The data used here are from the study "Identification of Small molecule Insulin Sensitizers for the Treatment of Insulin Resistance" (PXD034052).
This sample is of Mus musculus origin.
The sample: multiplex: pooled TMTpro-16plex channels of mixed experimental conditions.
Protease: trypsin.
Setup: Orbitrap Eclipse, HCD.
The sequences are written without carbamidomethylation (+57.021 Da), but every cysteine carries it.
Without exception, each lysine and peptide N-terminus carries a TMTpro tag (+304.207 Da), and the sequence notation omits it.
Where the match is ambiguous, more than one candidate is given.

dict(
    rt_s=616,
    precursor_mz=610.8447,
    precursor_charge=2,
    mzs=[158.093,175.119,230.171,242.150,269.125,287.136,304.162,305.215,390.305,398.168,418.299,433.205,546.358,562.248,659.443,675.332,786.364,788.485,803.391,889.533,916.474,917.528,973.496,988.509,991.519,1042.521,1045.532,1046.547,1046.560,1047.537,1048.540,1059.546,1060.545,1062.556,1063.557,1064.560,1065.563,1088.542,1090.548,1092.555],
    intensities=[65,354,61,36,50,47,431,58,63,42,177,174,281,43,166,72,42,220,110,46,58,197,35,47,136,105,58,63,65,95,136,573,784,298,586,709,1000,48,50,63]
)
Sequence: LQLEEER
Confidence: confident, 98%
Mods: only the fixed ones
Molecular formula: C46[13C]7H90N12[15N]2O18
Precursor error: +1.3 ppm
Intensity explained: 33%
Observed mass: 1219.675 Da
Termini: one end was not made by the enzyme
Matched peaks: 158.09 y1-NH3, 175.12 y1, 287.14 y2-NH3, 304.16 y2, 305.22 whole tag, 390.31 a1, 418.30 b1, 433.21 y3, 546.36 b2, 562.25 y4, 659.44 b3, 675.33 y5, 786.36 y6-NH3, 788.49 b4, 803.39 y6, 889.53 a5, 917.53 b5